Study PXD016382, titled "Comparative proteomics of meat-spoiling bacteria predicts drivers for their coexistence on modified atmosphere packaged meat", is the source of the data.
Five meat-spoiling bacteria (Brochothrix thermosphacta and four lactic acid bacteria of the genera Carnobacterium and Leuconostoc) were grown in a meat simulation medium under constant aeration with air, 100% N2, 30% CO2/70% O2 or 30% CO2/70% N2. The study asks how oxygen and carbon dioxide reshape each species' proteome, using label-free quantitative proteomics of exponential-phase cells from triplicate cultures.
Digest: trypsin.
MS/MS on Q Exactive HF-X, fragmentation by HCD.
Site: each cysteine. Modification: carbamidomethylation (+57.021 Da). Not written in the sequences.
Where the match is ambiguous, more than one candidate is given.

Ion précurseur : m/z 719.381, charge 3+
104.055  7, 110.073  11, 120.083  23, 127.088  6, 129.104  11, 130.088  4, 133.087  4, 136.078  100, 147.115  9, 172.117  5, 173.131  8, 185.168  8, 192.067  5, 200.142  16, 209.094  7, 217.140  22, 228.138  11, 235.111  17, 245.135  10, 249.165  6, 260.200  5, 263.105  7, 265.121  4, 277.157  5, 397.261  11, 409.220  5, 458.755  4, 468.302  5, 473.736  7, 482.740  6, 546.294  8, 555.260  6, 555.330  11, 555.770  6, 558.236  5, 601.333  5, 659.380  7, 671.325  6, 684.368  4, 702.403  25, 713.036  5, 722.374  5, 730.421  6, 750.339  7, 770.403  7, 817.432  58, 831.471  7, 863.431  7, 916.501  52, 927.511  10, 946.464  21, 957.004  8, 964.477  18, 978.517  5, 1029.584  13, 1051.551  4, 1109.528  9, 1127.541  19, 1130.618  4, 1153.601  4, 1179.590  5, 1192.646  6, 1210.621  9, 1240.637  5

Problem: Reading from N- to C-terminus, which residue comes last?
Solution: Lysine, written K.

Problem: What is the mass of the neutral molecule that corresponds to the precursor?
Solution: Taking the proton mass 1.00728 off the m/z and then multiplying by 3 gives 2155.121 Da.

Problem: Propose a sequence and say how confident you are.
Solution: DFTKEELTYLVDFSAHLK
Est. probability: 99%
Close rivals: -

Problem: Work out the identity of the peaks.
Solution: imm. Y (136.078), y7+ (817.432), y8+ (916.501), y6+ (702.403), imm. F (120.083), b8-H2O+ (946.464), b9+ (1127.541), b8+ (964.477), a2+ (235.111), y9+ (1029.584), y3+ (397.261), imm. H (110.073), y1-H2O+ (129.104), y5+ (555.330), b9-H2O+ (1109.528), y1+ (147.115), b7+ (863.431), b6+ (750.339), b2+ (263.105), b8-H2O++ (473.736), internal-YL-CO (249.165), b8++ (482.740), y10+ (1192.646), b10+ (1240.637), y4+ (468.302), y7++ (409.220), internal-YL (277.157), y2+ (260.200), internal-TY (265.121), y1-NH3+ (130.088), y8++ (458.755)
Probable second peptide in the scan: MLADIAVHDAAAFTALAEQAK/3 at m/z 719.72, with b2+ (245.135), y5+ (546.294), y6+ (659.380), y7+ (730.421), y8+ (831.471)